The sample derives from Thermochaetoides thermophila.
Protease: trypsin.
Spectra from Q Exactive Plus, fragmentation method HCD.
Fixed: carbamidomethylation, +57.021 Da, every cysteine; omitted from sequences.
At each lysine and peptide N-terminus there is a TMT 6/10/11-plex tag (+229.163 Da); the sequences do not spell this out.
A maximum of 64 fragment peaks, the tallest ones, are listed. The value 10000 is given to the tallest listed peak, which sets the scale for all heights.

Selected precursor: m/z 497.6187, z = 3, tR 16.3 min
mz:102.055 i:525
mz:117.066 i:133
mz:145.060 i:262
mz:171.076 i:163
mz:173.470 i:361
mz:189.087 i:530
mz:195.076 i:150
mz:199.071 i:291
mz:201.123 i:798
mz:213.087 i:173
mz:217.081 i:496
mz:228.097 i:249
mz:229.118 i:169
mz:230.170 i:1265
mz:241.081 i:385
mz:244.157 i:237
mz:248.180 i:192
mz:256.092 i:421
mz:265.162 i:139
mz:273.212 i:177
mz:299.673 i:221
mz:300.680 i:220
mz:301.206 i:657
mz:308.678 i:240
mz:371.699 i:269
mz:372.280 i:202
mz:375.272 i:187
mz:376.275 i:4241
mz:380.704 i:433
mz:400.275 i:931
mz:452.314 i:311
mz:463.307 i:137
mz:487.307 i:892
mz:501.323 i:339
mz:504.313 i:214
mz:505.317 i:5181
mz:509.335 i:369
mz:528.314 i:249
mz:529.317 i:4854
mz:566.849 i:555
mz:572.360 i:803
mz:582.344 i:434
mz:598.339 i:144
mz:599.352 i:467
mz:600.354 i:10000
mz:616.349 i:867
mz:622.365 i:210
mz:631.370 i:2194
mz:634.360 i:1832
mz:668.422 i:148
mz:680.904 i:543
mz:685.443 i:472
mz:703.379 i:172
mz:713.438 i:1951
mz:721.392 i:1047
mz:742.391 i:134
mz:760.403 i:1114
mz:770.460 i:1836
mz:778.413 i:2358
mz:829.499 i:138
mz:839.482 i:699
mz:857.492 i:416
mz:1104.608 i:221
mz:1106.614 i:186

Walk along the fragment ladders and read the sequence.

The precursor is at m/z 497.6187, its charge is 3+, and its neutral mass is 1489.834 Da.

Starting from water plus a proton (19.018), the y series reads from the C-terminus:
y1 376.275: +357.257 = K(+229.16)
y2 505.317: +129.042 = E
y3 634.360: +129.043 = E
y4 721.392: +87.032 = S
y5 778.413: +57.021 = G
From the last y ion to the intact peptide (MH+): 712.43 = a stretch of undetermined residues

b series, N-terminal end first, starting from the mass of a proton (1.007):
b1 301.206: +300.199 = A with the terminal +229.16
b2 400.275: +99.069 = V
b3 529.317: +129.042 = E
b4 600.354: +71.037 = A
b5 713.438: +113.084 = L/I
b6 770.460: +57.022 = G
b7 857.492: +87.032 = S
Taking water and the last b ion from MH+ leaves 615.34 = a stretch of undetermined residues

Spectrum assigned to AVEALGSEEK (calc. 1489.839 Da). The masses do not tell L from I, so that choice is not read from the ladders.

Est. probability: 0.99
Labelled peaks:
102.06,E immonium
117.07,int GS-CO
145.06,int GS
189.09,int SE-CO
199.07,int SE-H2O
201.12,int VE-CO
217.08,int SE
229.12,int VE
230.17,intact tag
244.16,y2-H2O++
273.21,a1
301.21,b1
308.68,y3-H2O++
372.28,a2
376.28,y1
380.70,y5-H2O++
400.28,b2
487.31,y2-H2O
501.32,a3
505.32,y2
529.32,b3
572.36,a4
582.34,b4-H2O
600.35,b4
616.35,y3-H2O
634.36,y3
685.44,a5
703.38,y4-H2O
713.44,b5
721.39,y4
760.40,y5-H2O
770.46,b6
778.41,y5
829.50,a7
839.48,b7-H2O
857.49,b7